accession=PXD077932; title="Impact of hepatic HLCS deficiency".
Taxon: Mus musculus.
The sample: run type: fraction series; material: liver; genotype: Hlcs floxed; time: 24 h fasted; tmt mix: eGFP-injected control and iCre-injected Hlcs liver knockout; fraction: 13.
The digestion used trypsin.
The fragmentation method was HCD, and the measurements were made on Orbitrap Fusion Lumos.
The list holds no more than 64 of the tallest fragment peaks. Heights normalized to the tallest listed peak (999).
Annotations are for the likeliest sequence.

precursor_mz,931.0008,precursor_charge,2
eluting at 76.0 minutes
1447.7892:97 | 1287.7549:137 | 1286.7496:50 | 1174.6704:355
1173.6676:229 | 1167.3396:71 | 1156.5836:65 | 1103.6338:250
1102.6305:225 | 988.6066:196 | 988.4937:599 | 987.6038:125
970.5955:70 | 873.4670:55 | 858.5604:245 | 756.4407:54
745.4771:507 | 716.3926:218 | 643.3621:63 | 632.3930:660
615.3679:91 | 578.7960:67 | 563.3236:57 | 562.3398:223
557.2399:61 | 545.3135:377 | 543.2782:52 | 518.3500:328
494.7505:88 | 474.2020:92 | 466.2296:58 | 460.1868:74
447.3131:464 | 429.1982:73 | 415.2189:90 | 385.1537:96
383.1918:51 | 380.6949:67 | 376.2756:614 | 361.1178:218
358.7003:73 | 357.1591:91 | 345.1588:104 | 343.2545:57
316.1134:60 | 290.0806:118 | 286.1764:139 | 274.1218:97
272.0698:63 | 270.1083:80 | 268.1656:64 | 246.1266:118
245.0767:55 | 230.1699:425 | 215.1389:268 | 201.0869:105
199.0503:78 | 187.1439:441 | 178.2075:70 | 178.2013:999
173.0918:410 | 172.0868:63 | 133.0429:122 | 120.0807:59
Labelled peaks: 133.0429: Imm-C(cam) | 173.0918: internal AE-CO | 187.1439: a2 | 201.0869: internal AE | 215.1389: b2 | 230.1699: whole tag | 245.0767: internal DE | 246.1266: internal C[+57.0215]L-CO | 268.1656: b3-H2O | 272.0698: internal EC[+57.0215]-H2O | 274.1218: internal C[+57.0215]L | 286.1764: b3 | 290.0806: internal EC[+57.0215] | 316.1134: internal ADE | 345.1588: internal C[+57.0215]LA | 361.1178: internal AEC[+57.0215] | 376.2756: y1 | 415.2189: b4 | 429.1982: internal LADE | 447.3131: y2 | 460.1868: internal C[+57.0215]LAD | 474.2020: internal IAEC[+57.0215] | 518.3500: y3 | 557.2399: b5-H2O | 615.3679: y4-NH3 | 632.3930: y4 | 745.4771: y5 | 858.5604: y6 | 987.6038: y7 | 1102.6305: y8 | 1103.6338: y8 13C | 1173.6676: y9 | 1286.7496: y10
Ranking:
1) TIAEC[+57.0215]LADELINAAK[+229.1629] (prob. 0.99)
Chemical formula: C77[13C]4H138N19[15N]O27S | Calculated monoisotopic mass: 1859.9866 Da | Precursor mass error: +0.3 ppm | Intensity explained: 60% | Bond coverage: 13 of 14 | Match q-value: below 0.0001 | Protein: Small ribosomal subunit protein uS7 (Rps5, P97461) | Protein positions: 168-182 | Species: Mus musculus | Measured neutral mass: 1859.987 Da